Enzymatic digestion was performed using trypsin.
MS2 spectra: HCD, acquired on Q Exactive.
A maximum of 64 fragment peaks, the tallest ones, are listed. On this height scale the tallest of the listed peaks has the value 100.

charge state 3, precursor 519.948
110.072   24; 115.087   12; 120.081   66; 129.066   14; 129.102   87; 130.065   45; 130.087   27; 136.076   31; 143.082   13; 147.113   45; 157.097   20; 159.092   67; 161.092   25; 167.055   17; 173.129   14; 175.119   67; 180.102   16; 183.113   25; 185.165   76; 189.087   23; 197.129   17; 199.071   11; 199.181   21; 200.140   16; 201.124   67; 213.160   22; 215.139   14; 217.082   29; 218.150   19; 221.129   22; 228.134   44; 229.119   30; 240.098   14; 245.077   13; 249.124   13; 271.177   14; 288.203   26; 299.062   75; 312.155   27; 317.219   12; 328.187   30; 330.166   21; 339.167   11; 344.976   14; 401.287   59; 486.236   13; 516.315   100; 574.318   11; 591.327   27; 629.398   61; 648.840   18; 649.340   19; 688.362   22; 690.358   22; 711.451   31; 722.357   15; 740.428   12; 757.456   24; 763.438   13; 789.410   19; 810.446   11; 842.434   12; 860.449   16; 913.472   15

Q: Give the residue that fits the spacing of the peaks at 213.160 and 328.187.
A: The distance between the peaks is 115.027, which fits the residue mass of aspartate (D), 115.027.

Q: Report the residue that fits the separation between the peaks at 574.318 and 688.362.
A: The difference is 114.044, which corresponds to asparagine (N), residue mass 114.043.

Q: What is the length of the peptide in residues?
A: Residue count: 14.

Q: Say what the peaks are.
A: 147.113 -> y1 +K, 218.150 -> y2 +A, 317.219 -> y3 +V, 574.318 -> y5 +EQ, 688.362 -> y6 +N, 789.410 -> y7 +T, 860.449 -> y8 +A, 213.160 -> b2 +VI, 328.187 -> b3 +D, 129.102 -> y1-H2O, 130.087 -> y1-NH3, 200.140 -> y2-H2O, 201.124 -> y2-NH3, 842.434 -> y8-H2O, 913.472 -> y9-H2O, 185.165 -> a2, 486.236 -> internal DIWA, 159.092 -> W immonium

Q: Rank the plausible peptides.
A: VIDIWAATNEQVAK
Estimated confidence: confident, 99%

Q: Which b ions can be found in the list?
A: b2 and b3.

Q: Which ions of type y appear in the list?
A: y1, y2, y3, y5, y6, y7 and y8.